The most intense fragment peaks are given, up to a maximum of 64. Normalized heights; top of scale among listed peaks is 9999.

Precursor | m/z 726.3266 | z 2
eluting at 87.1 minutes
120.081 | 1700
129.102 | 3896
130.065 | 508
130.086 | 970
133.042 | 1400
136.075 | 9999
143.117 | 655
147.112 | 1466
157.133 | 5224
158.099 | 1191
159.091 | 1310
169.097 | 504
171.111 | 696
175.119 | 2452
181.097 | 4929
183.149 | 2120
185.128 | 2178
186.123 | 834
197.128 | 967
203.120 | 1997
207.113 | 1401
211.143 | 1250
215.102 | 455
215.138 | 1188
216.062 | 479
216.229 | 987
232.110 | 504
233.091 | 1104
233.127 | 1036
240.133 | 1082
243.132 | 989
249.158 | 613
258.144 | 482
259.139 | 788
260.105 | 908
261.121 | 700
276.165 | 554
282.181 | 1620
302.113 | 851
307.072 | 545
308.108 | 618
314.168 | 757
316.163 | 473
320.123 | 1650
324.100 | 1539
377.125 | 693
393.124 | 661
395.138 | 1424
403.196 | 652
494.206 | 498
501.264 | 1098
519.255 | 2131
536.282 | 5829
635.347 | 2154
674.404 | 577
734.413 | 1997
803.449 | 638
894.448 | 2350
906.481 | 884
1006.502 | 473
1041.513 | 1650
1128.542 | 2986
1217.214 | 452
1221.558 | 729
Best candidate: YC[+57.0215]SFC[+57.0215]VVPYTR
Match probability: 0.99
Molecular formula: C65H94N16O18S2 | Calculated monoisotopic mass: 1450.6373 Da | Mass error: +0.9 ppm | Share of listed intensity explained: 43%
Matched peaks:
mz,ion
120.081,Imm-F
133.042,Imm-C(cam)
136.075,Imm-Y
175.119,y1
259.139,y2-NH3
276.165,y2
324.100,b2
377.125,C[+57.0215]SF-H2O internal
393.124,b3-H2O
395.138,C[+57.0215]SF internal
494.206,SFC[+57.0215]V internal
519.255,y4-NH3
536.282,y4
635.347,y5
734.413,y6
894.448,y7
1041.513,y8
1128.542,y9

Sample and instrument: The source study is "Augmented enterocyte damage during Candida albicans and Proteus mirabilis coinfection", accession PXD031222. Species listed for the study: Candida albicans and Proteus mirabilis HI4320. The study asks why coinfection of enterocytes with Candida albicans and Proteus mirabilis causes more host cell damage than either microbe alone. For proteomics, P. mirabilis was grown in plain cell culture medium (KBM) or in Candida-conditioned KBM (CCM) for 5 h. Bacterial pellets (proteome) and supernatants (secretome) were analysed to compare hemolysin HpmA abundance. Conditions of this sample: strain: HI4320; medium: KBM cell culture medium; treatment: none (unconditioned medium); time: 5 h. The proteins underwent trypsin digestion. The experiment used Q Exactive HF as its mass spectrometer.